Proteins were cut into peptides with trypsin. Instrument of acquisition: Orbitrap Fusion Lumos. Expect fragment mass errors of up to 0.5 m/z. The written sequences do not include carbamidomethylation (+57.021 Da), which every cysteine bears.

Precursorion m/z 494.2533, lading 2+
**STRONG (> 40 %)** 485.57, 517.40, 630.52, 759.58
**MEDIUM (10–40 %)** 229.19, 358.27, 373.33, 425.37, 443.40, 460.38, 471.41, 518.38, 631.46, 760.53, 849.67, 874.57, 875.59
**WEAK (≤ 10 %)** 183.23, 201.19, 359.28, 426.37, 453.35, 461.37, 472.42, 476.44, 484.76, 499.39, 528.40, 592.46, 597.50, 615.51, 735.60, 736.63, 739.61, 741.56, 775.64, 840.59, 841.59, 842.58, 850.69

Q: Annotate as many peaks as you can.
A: 373.33 (y3 +PEK) | 460.38 (y4 +S) | 517.40 (y5 +G) | 630.52 (y6 +I) | 759.58 (y7 +E) | 874.57 (y8 +D) | 229.19 (b2 +ID) | 358.27 (b3 +E) | 471.41 (b4 +I) | 528.40 (b5 +G) | 615.51 (b6 +S) | 841.59 (b8 +PE) | 499.39 (y5-H2O) | 741.56 (y7-H2O) | 453.35 (b4-H2O) | 597.50 (b6-H2O) | 201.19 (a2) | 443.40 (a4 or y4-NH3) | 485.57 (parent-H2O²⁺) | 359.28 (b3 iso1) | 461.37 (y4 iso1) | 472.42 (b4 iso1) | 518.38 (y5 iso1) | 631.46 (y6 iso1) | 760.53 (y7 iso1) | 842.58 (b8 iso1) | 875.59 (y8 iso1)

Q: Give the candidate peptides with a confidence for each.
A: IDEIGSPEK, probability 99%